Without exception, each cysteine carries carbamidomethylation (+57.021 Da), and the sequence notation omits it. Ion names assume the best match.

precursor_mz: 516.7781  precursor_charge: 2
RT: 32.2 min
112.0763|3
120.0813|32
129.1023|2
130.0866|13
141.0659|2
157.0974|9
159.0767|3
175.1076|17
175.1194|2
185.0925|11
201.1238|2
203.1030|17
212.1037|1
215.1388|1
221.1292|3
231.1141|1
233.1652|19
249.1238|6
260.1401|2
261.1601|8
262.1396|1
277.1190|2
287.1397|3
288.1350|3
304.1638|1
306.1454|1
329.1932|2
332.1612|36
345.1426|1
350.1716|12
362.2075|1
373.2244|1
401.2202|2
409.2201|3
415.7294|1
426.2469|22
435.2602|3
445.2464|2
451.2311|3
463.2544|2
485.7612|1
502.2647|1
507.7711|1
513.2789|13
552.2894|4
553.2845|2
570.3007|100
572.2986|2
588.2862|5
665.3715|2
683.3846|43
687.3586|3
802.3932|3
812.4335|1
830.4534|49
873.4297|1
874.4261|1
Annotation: 175.1194 y1 +R; 329.1932 y3 +GP; 426.2469 y4 +P; 513.2789 y5 +S; 570.3007 y6 +G; 683.3846 y7 +L; 830.4534 y8 +F; 415.7294 y8(2+); 203.1030 b2 +TT; 350.1716 b3 +F; 463.2544 b4 +L; 409.2201 y4-NH3; 552.2894 y6-H2O; 665.3715 y7-H2O; 185.0925 b2-H2O; 332.1612 b3-H2O; 445.2464 b4-H2O; 502.2647 b5-H2O; 175.1076 a2; 435.2602 a4; 507.7711 prec-H2O(2+); 221.1292 TF-CO internal; 231.1141 TF-H2O internal; 233.1652 FL-CO internal; 249.1238 TF internal; 261.1601 FL internal; 362.2075 TFL internal; 120.0813 immonium F
Suggested sequence: TTFLGSPGPR
Estimated probability: 99%
PTMs: none
Molecular formula: C46H73N13O14
Theoretical neutral mass: 1031.5400 Da
Precursor error: +1.6 ppm
Taxon: Homo sapiens
Observed mass: 1031.542 Da
Stretches of unproven order: G8-P9

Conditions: Material from Homo sapiens was analysed. The experiment used HCD for fragmentation.